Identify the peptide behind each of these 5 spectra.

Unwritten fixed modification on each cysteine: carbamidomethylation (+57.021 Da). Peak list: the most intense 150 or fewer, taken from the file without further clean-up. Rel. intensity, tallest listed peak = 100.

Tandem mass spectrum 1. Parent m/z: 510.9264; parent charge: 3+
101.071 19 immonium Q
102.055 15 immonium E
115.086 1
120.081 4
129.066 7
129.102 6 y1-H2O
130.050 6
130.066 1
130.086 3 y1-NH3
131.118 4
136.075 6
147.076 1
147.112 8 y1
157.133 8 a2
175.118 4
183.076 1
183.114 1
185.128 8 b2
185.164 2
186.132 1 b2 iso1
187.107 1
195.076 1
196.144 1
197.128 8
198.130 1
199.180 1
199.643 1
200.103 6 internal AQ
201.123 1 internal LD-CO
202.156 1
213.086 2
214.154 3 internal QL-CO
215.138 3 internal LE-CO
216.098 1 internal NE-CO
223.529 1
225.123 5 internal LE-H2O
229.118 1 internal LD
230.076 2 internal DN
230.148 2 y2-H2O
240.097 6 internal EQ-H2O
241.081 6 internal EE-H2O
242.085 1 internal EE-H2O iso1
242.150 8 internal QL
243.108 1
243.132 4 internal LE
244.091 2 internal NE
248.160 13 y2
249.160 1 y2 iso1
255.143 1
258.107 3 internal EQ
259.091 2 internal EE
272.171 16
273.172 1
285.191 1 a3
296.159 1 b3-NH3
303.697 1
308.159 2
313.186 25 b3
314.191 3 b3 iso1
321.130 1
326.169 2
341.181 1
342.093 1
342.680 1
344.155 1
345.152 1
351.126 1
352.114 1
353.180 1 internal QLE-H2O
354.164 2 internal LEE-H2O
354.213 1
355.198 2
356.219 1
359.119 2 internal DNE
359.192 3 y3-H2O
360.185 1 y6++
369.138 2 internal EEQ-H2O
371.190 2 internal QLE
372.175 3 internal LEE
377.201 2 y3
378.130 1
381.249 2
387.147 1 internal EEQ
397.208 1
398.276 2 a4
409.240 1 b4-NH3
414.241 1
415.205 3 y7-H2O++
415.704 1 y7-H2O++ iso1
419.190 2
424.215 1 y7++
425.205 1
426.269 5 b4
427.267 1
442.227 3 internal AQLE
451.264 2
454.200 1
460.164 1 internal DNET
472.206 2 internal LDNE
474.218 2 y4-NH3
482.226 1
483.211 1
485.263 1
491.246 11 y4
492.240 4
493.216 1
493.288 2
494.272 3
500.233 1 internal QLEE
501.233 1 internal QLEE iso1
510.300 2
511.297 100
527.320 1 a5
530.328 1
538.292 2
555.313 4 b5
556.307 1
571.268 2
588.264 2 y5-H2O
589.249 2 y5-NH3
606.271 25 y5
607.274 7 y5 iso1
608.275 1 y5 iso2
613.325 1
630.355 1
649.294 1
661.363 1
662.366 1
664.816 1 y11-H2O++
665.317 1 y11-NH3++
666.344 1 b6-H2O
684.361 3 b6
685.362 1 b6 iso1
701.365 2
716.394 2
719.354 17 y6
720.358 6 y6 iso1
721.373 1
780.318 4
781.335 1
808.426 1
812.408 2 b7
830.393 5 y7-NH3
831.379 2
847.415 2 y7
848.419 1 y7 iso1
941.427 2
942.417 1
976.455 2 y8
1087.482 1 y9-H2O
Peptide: IAQLEEQLDNETK (very strong, 99%)
PTMs: none
From protein: Myosin-9 (MYH9, P35579)
Organism: Homo sapiens
Neutral mass: 1529.757 Da

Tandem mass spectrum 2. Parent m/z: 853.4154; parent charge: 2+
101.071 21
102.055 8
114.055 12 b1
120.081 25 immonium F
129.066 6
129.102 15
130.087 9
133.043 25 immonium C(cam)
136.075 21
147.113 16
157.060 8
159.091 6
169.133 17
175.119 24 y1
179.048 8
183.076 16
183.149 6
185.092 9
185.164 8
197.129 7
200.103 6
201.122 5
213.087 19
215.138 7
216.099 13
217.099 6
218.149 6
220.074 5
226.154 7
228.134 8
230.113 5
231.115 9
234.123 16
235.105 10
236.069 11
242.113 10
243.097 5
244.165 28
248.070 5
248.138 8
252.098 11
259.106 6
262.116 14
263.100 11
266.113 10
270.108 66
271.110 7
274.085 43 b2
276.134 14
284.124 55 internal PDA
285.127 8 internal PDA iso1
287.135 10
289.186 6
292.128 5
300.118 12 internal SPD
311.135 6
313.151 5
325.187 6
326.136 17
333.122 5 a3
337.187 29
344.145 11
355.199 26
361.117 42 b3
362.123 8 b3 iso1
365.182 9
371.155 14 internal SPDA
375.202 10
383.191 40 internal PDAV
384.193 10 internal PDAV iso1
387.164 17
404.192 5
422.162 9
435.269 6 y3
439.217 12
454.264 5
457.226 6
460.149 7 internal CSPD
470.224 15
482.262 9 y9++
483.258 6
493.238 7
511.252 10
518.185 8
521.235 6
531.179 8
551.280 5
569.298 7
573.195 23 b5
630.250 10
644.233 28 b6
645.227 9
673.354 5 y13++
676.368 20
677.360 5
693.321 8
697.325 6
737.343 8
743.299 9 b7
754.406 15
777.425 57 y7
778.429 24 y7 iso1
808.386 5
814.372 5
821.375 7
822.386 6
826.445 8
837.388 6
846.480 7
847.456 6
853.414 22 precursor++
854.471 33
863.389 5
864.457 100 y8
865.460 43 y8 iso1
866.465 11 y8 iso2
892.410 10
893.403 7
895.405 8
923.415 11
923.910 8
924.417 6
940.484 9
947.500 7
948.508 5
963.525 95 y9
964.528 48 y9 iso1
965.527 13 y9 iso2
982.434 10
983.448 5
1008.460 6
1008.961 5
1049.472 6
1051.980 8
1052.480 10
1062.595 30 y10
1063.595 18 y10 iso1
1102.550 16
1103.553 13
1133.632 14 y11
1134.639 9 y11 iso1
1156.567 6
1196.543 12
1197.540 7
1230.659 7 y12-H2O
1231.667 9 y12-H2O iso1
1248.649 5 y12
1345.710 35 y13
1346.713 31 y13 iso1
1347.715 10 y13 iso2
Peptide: [Acetyl]-ACSPDAVVSPSSAFLR (very strong, 99%)
PTMs: acetylation on the N-terminus
From protein: Isoform 2 of Phosphorylase b kinase regulatory subunit beta (PHKB, Q93100-2)
Organism: Homo sapiens
Neutral mass: 1704.816 Da

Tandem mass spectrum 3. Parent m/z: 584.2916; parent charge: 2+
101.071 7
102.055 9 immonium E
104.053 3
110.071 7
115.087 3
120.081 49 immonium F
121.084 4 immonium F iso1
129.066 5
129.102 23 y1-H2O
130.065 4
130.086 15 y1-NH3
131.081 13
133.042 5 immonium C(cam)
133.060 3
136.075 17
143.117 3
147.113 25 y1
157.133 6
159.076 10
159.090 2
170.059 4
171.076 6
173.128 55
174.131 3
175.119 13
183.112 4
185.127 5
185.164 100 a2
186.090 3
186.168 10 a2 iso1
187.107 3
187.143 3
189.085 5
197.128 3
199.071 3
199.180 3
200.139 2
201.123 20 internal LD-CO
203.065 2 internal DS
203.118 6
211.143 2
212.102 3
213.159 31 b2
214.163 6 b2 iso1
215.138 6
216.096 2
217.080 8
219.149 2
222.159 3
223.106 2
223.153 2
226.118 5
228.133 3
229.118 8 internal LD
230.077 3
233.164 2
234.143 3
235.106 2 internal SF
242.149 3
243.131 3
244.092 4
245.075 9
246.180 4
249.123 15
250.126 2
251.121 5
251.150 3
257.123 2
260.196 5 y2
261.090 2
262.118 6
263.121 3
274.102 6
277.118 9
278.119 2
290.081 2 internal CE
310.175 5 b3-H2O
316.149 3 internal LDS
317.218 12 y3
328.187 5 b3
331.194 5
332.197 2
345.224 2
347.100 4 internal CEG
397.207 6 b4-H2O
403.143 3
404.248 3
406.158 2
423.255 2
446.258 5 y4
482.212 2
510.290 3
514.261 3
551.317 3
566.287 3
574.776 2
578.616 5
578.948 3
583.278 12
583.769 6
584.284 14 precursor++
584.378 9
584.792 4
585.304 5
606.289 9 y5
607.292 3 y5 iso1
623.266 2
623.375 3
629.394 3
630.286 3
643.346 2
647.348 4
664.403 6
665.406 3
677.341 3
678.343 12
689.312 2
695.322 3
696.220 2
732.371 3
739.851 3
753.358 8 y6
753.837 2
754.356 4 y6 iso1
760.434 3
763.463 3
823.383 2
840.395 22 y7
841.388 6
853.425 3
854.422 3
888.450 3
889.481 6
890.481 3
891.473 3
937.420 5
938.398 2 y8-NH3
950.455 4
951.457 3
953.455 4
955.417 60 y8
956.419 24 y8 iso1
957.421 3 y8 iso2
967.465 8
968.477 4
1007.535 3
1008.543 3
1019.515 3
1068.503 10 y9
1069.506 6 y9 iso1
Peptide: VLDSFCEGLK (very strong, 99%)
PTMs: only the fixed ones
From protein: Hemoglobin fetal subunit beta (P02081)
Organism: Bos taurus
Neutral mass: 1166.569 Da

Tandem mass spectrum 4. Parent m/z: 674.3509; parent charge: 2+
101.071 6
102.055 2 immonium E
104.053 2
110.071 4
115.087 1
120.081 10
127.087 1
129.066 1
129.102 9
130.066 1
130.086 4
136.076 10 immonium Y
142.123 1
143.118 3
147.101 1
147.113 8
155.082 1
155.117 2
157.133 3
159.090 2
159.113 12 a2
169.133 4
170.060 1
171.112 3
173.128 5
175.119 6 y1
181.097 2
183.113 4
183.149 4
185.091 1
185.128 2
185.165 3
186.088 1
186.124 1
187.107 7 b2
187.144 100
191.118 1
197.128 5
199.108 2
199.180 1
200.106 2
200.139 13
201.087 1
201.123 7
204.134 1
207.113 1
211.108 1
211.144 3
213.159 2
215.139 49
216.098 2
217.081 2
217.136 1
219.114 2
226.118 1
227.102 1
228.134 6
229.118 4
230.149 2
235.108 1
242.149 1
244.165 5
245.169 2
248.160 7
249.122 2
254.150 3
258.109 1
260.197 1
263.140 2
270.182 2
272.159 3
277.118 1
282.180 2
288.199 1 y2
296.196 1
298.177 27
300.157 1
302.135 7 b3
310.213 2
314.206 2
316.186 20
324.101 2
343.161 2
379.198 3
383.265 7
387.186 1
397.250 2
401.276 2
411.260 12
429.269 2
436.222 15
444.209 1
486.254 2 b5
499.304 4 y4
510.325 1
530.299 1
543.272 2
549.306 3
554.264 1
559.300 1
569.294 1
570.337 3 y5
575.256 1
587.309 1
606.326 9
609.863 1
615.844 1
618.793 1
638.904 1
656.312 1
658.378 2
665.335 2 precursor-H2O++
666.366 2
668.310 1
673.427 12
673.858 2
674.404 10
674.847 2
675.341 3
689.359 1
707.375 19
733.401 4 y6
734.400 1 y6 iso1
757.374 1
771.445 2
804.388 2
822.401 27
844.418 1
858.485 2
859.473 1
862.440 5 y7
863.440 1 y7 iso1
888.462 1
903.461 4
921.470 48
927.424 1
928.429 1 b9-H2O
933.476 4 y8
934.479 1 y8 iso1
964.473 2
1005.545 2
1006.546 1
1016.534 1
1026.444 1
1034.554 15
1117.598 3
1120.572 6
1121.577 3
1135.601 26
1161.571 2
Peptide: SVDLAEYAPNLR (strong, 90%)
PTMs: none
Neutral mass: 1346.687 Da

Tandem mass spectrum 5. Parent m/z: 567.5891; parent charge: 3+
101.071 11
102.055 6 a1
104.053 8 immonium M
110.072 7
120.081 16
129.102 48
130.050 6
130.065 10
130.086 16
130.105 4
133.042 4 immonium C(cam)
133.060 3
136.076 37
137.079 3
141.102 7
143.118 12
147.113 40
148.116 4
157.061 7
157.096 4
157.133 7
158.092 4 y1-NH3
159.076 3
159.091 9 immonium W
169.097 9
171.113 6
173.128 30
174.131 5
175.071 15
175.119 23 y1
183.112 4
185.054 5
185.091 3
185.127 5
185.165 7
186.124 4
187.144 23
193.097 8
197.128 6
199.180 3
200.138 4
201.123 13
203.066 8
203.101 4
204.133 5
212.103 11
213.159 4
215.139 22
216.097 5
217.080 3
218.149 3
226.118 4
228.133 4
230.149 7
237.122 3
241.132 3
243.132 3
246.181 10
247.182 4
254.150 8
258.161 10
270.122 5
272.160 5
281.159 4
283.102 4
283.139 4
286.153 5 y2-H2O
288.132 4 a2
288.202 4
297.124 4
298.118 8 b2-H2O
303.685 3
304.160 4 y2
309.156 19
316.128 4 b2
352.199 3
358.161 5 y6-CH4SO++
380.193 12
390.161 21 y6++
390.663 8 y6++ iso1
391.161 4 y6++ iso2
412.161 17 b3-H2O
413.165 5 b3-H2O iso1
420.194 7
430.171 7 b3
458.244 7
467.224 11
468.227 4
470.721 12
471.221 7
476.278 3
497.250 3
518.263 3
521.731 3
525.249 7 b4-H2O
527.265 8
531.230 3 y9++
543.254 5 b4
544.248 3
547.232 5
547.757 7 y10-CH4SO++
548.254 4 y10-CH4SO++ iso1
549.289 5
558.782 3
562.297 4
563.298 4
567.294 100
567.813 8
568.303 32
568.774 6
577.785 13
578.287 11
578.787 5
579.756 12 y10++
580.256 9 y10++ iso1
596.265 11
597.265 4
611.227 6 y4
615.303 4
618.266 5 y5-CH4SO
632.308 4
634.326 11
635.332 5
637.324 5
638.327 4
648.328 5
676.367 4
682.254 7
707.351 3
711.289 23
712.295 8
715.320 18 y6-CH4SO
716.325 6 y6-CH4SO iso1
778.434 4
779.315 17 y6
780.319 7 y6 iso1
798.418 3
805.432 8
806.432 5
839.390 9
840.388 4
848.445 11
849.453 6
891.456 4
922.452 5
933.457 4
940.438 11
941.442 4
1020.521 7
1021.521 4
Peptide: EWNLPPNAPACM[Oxidation]ER (very strong, 99%)
PTMs: oxidation on M12
From protein: Methylosome protein WDR77 (WDR77, Q9BQA1)
Organism: Homo sapiens
Neutral mass: 1699.745 Da

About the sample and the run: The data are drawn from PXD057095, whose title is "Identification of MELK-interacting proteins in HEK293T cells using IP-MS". Taxon: Homo sapiens. Conditions of this sample: strain: HEK293T; material: cell lysate; extract: anti-FLAG immunoprecipitate, 3×FLAG peptide eluate; time: 48 h after transfection. The protein sample was treated with trypsin for digestion. Which instrument and fragmentation? Q Exactive HF and HCD.